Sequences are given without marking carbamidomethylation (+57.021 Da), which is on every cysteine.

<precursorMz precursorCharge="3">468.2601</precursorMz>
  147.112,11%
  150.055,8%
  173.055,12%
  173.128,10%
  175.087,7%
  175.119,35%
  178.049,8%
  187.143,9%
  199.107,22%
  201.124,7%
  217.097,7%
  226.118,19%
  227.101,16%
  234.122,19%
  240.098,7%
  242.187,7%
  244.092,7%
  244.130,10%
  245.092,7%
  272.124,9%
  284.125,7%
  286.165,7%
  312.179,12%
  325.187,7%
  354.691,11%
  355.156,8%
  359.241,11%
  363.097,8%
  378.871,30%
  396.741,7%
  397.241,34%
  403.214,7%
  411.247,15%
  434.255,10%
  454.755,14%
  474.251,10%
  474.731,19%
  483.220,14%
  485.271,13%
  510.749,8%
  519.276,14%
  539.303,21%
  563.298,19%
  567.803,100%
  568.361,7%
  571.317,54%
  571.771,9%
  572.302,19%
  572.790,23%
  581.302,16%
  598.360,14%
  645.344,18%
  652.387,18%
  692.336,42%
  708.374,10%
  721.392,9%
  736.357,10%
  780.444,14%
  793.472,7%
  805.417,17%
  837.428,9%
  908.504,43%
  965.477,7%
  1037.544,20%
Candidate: LKQDILEEMRK
Estimated probability: 0.99
Modified residues: none | Molecular formula: C60H107N17O19S | Error: -4.6 ppm | Explained intensity: 21% | Measured neutral mass: 1401.758 Da | Stretches of unproven order: Q3-D4, M9-R10
Assigned peaks: y1 (147.112), b2 (242.187), y6(2+) (403.214), y3 (434.255), b4 (485.271), y4 (563.298), y9-H2O(2+) (572.302), y9-NH3(2+) (572.790), y9(2+) (581.302), b5 (598.360), y10(2+) (645.344), y5 (692.336), y6 (805.417)
Probably co-isolated: DGVPEGAQLQVHR (3+), giving b2 (173.055), y1 (175.119), b3 (272.124), y2 (312.179), y3 (411.247), y4 (539.303), y5 (652.387), y6 (780.444), y8 (908.504), y9 (1037.544)

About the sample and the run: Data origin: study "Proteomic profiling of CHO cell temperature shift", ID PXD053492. The sample originates from Cricetulus griseus. The proteins underwent trypsin digestion. How were the spectra acquired? On Orbitrap Eclipse, using HCD.